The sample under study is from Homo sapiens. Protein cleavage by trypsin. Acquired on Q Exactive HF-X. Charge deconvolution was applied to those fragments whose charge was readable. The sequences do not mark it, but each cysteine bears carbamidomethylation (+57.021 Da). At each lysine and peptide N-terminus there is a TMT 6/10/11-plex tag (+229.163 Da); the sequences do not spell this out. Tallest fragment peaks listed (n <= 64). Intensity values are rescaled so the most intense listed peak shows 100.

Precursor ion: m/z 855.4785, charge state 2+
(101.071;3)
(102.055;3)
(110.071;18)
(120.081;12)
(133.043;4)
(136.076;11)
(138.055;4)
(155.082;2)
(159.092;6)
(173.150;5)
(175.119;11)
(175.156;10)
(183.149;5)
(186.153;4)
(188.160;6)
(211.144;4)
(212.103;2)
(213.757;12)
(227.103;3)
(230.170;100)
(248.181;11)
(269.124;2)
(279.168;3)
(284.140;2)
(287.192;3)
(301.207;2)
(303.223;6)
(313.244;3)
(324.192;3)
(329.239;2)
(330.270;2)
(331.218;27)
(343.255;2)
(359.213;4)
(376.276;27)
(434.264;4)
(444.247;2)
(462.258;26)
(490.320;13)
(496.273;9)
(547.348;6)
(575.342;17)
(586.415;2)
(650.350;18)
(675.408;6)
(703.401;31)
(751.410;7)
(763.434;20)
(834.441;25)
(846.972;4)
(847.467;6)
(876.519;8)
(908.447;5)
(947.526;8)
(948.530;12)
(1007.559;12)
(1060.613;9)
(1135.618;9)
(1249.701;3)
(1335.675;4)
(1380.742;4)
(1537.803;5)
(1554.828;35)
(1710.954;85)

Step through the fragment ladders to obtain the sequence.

The precursor at m/z 855.4785, charge 2+, has a neutral mass of 1708.942 Da.

y ions, from the C-terminus, starting at water plus a proton (19.018):
y1 376.276: +357.258 = K(+229.16)
y2 490.320: +114.044 = N
y3 650.350: +160.030 = C(+57.02)
y4 763.434: +113.084 = L/I
y5 876.519: +113.085 = L/I
y6 1007.559: +131.040 = M
y7 1135.618: +128.059 = Q
From: last y ion; to: whole peptide (MH+); difference: 574.33 = a stretch that the mass alone does not identify

The b series is read from the N-terminus and starts from a proton (1.007):
b1 331.218: +330.211 = T with the terminal +229.16
b2 462.258: +131.040 = M
b3 575.342: +113.084 = L/I
b4 703.401: +128.059 = Q
b5 834.441: +131.040 = M
b6 947.526: +113.085 = L/I
b7 1060.613: +113.087 = L/I
Delta (MH+ - H2O - last b): 631.33 = a stretch that the mass alone does not identify

Calculated mass 1708.944 Da; matched peptide TMLQMILCNK. The steps do not tell L from I, so the letters chosen there are not shown by the ladders.

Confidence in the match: very high
Ion assignments: y1 at 376.276 | y2 at 490.320 | y3 at 650.350 | y4 at 763.434 | y5 at 876.519 | y6 at 1007.559 | y7 at 1135.618 | b1 at 331.218 | b2 at 462.258 | b3 at 575.342 | b4 at 703.401 | b5 at 834.441 | b6 at 947.526 | b7 at 1060.613 | b2-H2O at 444.247 | a1 at 303.223 | a2 at 434.264 | a3 at 547.348 | a4 at 675.408 | p-NH3++ at 846.972 | imm. Q at 101.071 | imm. C(cam) at 133.043 | whole tag at 230.170 | p-NH3++ 13C at 847.467